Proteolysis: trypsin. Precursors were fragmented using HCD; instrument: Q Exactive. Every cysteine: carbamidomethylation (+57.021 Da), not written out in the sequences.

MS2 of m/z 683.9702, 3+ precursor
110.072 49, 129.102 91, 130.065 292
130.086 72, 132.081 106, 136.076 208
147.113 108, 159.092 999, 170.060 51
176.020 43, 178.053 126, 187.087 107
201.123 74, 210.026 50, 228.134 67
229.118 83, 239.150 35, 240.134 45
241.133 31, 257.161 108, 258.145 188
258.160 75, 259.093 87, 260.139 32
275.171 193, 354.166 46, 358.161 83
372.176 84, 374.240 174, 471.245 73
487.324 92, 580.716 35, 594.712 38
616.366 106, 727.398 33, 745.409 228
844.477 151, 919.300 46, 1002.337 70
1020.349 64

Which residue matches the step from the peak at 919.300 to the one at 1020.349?
Observed difference: 101.049. Matching residue: threonine (T). Residue mass: 101.048.

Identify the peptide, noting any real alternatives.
{"GGYCHNDDTWVEEIVQK": "high, 99%"}

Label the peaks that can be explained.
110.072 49 [imm H], 129.102 91 [y1-H2O], 130.065 292 [?]
130.086 72 [y1-NH3], 132.081 106 [?], 136.076 208 [imm Y]
147.113 108 [y1], 159.092 999 [imm W], 170.060 51 [?]
176.020 43 [?], 178.053 126 [?], 187.087 107 [?]
201.123 74 [internal-VE-CO], 210.026 50 [?], 228.134 67 [internal-VQ]
229.118 83 [internal-VE], 239.150 35 [?], 240.134 45 [?]
241.133 31 [?], 257.161 108 [y2-H2O], 258.145 188 [y2-NH3]
258.160 75 [?], 259.093 87 [internal-EE], 260.139 32 [?]
275.171 193 [y2], 354.166 46 [internal-EEI-H2O], 358.161 83 [internal-VEE]
372.176 84 [internal-EEI], 374.240 174 [y3], 471.245 73 [internal-VEEI]
487.324 92 [y4], 580.716 35 [?], 594.712 38 [b10-H2O(2+)]
616.366 106 [y5], 727.398 33 [y6-H2O], 745.409 228 [y6]
844.477 151 [y7], 919.300 46 [b8], 1002.337 70 [b9-H2O]
1020.349 64 [b9]